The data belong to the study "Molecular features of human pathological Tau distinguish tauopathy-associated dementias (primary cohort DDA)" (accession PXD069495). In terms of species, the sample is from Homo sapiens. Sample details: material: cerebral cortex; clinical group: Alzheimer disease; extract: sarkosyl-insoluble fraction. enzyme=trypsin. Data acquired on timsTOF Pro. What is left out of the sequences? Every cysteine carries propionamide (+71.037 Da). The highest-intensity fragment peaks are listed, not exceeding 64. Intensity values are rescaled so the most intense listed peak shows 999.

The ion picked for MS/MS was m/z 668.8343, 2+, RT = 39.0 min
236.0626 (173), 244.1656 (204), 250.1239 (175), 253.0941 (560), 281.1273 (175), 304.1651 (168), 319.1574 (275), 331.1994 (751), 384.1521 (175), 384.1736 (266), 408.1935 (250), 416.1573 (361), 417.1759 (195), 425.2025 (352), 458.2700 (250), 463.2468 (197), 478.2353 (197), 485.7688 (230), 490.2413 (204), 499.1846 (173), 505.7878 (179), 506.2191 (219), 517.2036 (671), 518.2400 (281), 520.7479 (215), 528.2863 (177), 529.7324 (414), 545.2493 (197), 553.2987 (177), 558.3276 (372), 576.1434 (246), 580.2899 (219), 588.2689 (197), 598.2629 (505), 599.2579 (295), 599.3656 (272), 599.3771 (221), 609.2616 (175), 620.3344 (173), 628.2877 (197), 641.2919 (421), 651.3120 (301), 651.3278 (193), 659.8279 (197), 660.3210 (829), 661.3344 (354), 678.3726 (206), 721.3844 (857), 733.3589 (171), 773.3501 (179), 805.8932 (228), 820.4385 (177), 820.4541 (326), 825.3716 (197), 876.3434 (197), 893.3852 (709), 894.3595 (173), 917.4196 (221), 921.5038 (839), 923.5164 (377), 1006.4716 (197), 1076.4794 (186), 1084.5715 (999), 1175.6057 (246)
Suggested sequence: DHYTVYNLSPK
Assignment confidence: 99%
Could also be: nothing close
Modified residues: none
Formula: C61H89N15O19
Precursor error: +6.1 ppm
Matched intensity: 45%
Protein match: Auxilin (DNAJC6, O75061)
Location: 104-114
Observed mass: 1335.654 Da
Order taken from the database: D1-H2, P10-K11
Identified fragments: 1084.5715 y9, 721.3844 y6, 921.5038 y8, 660.3210 prec-NH3++, 331.1994 y3, 893.3852 b7, 517.2036 b4, 253.0941 b2, 598.2629 b5-H2O, 558.3276 y5, 416.1573 b3, 820.4541 y7, 244.1656 y2, 659.8279 prec-H2O++, 876.3434 b7-NH3, 1006.4716 b8, 1076.4794 b9-NH3